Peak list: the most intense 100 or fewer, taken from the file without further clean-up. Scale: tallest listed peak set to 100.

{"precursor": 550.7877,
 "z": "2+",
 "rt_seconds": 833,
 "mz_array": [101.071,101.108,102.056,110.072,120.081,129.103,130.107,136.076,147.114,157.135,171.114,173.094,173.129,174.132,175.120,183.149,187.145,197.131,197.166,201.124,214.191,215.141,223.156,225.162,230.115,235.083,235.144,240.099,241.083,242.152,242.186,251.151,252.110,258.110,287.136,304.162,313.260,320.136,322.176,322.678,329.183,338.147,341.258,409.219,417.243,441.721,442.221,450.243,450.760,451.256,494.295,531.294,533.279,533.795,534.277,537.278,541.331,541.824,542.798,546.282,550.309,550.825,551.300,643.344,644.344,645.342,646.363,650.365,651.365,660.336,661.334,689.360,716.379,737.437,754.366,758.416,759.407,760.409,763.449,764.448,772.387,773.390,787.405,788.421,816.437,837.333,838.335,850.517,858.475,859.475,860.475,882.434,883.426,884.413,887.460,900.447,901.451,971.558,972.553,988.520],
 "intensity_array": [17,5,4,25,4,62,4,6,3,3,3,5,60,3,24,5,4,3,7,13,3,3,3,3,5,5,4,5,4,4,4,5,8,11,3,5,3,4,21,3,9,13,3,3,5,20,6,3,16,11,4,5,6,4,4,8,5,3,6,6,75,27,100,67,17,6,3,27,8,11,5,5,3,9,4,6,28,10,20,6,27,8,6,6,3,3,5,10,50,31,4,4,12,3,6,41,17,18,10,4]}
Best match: SIQEPEIER
Probability correct: 0.99
Modifications: none; Molecular formula: C46H77N13O18; Calculated monoisotopic mass: 1099.5510 Da; Intensity explained: 33%; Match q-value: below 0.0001; Protein match: Bacillus/Clostridium Ger spore germination protein (DEACI_2400, A0A8S0WGB1); Measured neutral mass: 1099.561 Da; Residues the ladder does not order: S1-I2, P5-E6
Peak labels:
175.120	y1
304.162	y2
417.243	y3
643.344	y5
322.176	y5++
772.387	y6
900.447	y7
201.124	b2
329.183	b3
287.136	y2-NH3
754.366	y6-H2O
882.434	y7-H2O
883.426	y7-NH3
441.721	y7-H2O++
173.129	a2
101.071	Imm-Q
102.056	Imm-E
174.132	a2 isotope
322.678	y5++ isotope
442.221	y7-H2O++ isotope
644.344	y5 isotope
645.342	y5 2nd isotope
773.390	y6 isotope
901.451	y7 isotope
Likely interfering peptide: KIVVEENIR, 2+, precursor 550.33. Ions: b2 242.186, b3 341.258, y4 531.294, y5 660.336, y6 759.407, y7 858.475, y8 971.558

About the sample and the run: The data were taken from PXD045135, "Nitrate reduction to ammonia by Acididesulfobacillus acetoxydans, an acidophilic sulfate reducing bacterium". The sample under study is from Acididesulfobacillus acetoxydans. Recorded for this sample: strain: DSM 29876; material: cells; medium: anoxic basal medium with glycerol and yeast extract; time: mid-exponential phase; treatment: nitrate as electron acceptor (20 mM nitrate). The digesting enzyme was trypsin. Mass spectrometer Orbitrap Exploris 480, fragmentation HCD.